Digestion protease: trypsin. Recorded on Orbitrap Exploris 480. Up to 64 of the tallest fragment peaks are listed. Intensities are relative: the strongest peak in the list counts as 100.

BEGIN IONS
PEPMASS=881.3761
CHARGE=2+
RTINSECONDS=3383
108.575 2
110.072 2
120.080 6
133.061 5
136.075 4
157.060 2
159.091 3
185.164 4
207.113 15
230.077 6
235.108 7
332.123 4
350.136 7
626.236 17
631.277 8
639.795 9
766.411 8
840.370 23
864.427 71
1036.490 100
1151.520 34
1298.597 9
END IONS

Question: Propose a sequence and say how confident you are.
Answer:
- SFDNFDPVTLSSC[+45.9877]QR: 90%

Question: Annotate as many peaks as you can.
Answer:
y5+ 626.24
y7+ +TL 840.37
y9+ +PV 1036.49
y10+ +D 1151.52
y11+ +F 1298.60
b2+ +SF 235.11
b3+ +D 350.14
b3-H2O+ 332.12
a2+ 207.11
internal DN 230.08
Imm-F 120.08

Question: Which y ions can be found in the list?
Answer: y5, y7, y9, y10 and y11.

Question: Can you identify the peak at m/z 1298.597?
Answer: Peak m/z 1298.597 -> y11+: the last 11 residues (FDPVTLSSCQR), charge 1+.

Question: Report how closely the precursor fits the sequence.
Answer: The calculated m/z is 881.3822, so the error is -6.9 ppm.